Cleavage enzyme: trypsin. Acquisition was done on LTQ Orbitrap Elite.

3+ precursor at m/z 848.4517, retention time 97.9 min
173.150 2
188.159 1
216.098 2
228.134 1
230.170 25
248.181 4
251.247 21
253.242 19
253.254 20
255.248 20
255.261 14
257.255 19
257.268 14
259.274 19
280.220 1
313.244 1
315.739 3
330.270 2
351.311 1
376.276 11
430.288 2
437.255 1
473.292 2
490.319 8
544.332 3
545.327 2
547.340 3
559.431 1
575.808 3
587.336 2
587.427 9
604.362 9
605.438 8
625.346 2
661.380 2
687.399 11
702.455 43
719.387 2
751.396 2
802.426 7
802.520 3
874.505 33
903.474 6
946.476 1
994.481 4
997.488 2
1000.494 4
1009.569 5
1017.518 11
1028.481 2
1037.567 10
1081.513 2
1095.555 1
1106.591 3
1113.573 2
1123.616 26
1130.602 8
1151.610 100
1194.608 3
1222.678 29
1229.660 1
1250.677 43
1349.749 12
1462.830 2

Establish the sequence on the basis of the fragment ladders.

The neutral mass calculated from the precursor m/z 848.4517 and charge 3+ is 2542.333 Da.

y series, reading in from the C-terminus, initial value water plus a proton (19.018):
y1 376.276: +357.258 = K(+229.16)
y2 490.319: +114.043 = N
y3 604.362: +114.043 = N
y4 751.396: +147.034 = M(+15.99)
y(n) 1081.513: +330.117 = residues not identified by this step
y(n) 1194.608: +113.095 = L/I
From the end of the y ladder to the whole peptide (MH+): 1348.73 = residues not identified by this step

Here is the b series, read from the N-terminus and starting from a proton (1.007):
b1 587.427: +586.420 = K(+229.16) with the terminal +229.16
b2 702.455: +115.028 = maybe D
b4 874.505: +172.050 = possibly D + G
b5 1037.567: +163.062 = Y
b6 1151.610: +114.043 = N
b7 1250.677: +99.067 = V
b8 1349.749: +99.072 = V
b9 1462.830: +113.081 = L/I

Result: (tmt)-K(tmt)<115.028><172.050>YNVVL<330.117>M(ox)NNK(tmt), incomplete where a mass is shown. L = Leu or Ile.

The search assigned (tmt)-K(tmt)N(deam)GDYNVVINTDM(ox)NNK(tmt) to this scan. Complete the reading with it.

115.028 = N(deam) (calculated 115.027)
172.050 = GD (calculated 172.048)
330.117 = NTD (calculated 330.118)
Its calculated mass is 2542.331 Da, and the precursor gives 2542.333.

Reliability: confident, 98%
Fragment annotation:
1151.610: b6
702.455: b2
1250.677: b7
874.505: b4
1222.678: a7
1123.616: a6
230.170: intact tag
1349.749: b8
376.276: y1
1017.518: y7-64
687.399: y4-64
1037.567: b5
604.362: y3
587.427: b1
490.319: y2
1130.602: y8-64
802.426: y5-64
903.474: y6-64
1009.569: a5
1194.608: y8
1462.830: b9
216.098: int(NT)
587.336: y3-17
1081.513: y7
751.396: y4
473.292: y2-17
559.431: a1
1229.660: y9-64
228.134: int(IN)